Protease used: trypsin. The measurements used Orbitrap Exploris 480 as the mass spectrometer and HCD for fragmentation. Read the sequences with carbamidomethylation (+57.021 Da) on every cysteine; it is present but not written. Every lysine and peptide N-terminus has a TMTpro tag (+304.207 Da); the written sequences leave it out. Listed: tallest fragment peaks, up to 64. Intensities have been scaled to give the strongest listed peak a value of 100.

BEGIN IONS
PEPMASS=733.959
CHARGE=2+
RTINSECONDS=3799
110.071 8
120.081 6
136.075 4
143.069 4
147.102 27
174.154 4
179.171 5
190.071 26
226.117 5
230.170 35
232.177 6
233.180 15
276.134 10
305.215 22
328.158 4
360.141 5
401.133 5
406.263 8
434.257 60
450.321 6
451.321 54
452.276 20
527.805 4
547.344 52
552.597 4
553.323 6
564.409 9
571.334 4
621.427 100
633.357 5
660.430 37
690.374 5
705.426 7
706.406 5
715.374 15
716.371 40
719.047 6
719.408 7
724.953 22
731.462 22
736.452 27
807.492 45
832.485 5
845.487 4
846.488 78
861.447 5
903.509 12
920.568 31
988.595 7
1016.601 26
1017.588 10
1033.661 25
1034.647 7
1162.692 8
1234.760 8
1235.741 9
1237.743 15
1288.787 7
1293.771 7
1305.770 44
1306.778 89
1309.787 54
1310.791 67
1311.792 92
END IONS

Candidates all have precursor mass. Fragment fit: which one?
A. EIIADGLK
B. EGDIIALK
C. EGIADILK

A fits best.

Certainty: almost certain
Matched peaks: 451.321 -> y1, 564.409 -> y2, 621.427 -> y3, 736.452 -> y4, 807.492 -> y5, 920.568 -> y6, 1033.661 -> y7, 434.257 -> b1, 547.344 -> b2, 660.430 -> b3, 731.462 -> b4, 846.488 -> b5, 903.509 -> b6, 1016.601 -> b7, 452.276 -> y6-NH3++, 406.263 -> a1, 988.595 -> a7, 724.953 -> precursor-H2O++, 305.215 -> tag ion, 1017.588 -> b7 isotope